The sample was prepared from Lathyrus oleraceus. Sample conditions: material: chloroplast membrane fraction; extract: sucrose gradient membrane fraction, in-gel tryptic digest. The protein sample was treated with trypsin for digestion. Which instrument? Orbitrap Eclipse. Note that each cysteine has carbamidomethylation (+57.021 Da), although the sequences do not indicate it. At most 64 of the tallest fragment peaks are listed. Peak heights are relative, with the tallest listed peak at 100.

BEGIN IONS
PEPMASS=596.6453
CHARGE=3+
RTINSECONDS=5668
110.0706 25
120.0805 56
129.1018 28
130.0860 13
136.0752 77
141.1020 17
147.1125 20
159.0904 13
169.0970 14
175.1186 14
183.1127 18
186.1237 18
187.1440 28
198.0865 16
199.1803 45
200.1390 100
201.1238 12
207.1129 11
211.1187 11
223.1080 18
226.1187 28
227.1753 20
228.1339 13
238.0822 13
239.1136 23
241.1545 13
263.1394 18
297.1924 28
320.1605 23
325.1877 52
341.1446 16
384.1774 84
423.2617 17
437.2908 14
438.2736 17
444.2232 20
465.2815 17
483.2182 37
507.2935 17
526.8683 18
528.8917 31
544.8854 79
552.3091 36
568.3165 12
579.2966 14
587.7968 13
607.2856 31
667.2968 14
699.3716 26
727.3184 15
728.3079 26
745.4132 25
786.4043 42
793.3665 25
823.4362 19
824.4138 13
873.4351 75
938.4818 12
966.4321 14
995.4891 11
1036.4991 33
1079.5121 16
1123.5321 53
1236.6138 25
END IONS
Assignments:
mz,ion
147.1125,y1 +K
423.2617,y3 +YL
699.3716,y5 +FE
786.4043,y6 +S
873.4351,y7 +S
1036.4991,y8 +Y
1123.5321,y9 +S
228.1339,b2 +NL
325.1877,b3 +P
552.3091,b6 +AGV
129.1018,y1-H2O
130.0860,y1-NH3
200.1390,a2
297.1924,a3
226.1187,internal-PAG
438.2736,internal-PAGVL
120.0805,immonium F
136.0752,immonium Y
Assignment: NLPAGVLSYSSFEYLK (confidence 99%)
Modified residues: none; Elemental formula: C84H126N18O25; Theoretical neutral mass: 1786.9142 Da; Precursor error: -0.0 ppm; Matched intensity: 42%; Cleavages seen: 10 of 15; From protein: Protein MITOFERRINLIKE 1 (KIW84_012746, A0A9D5BIA6); Organism: Pisum sativum; Neutral mass: 1786.914 Da; Order not fixed by the main ion series: N1-L2, A4-V6, F12-E13, Y14-L15